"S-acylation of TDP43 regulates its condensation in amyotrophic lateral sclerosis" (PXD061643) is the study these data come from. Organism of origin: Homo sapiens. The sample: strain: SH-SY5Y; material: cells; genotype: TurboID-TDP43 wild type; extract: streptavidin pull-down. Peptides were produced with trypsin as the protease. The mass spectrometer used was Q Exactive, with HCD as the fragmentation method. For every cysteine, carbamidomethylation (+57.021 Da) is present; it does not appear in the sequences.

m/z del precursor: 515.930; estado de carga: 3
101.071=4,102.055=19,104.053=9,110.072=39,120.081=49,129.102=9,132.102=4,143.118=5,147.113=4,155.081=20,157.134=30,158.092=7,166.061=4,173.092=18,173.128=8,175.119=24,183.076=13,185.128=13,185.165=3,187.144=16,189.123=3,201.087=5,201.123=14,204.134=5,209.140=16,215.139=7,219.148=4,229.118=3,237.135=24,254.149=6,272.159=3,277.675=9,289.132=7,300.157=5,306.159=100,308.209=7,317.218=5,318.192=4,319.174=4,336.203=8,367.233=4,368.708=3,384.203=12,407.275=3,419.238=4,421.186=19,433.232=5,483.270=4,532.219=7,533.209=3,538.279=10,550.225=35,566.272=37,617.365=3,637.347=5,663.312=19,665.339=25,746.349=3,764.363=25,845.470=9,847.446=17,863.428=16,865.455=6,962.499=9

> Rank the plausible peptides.
EAFVHVVTLEDMR - 99%

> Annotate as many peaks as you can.
y1 175.119
y2 306.159
y3 421.186
y4 550.225
y5 663.312
y6 764.363
y7 863.428
y8 962.499
b2 201.087
y1-NH3 158.092
y2-NH3 289.132
y4-H2O 532.219
y6-H2O 746.349
b2-H2O 183.076
b5-H2O 566.272
b6-H2O 665.339
b8-H2O 865.455
b8-H2O²⁺ 433.232
a1 102.055
a2 173.092
int VT-CO 173.128
int TL-CO 187.144
int VT 201.123
int VH-CO 209.140
int TL 215.139
int VH 237.135
int VHV 336.203
int FVH 384.203
int FVHV 483.270
immonium M 104.053
immonium H 110.072
immonium F 120.081

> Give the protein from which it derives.
RNA-binding protein 12 (RBM12, Q9NTZ6), residues 613 to 625.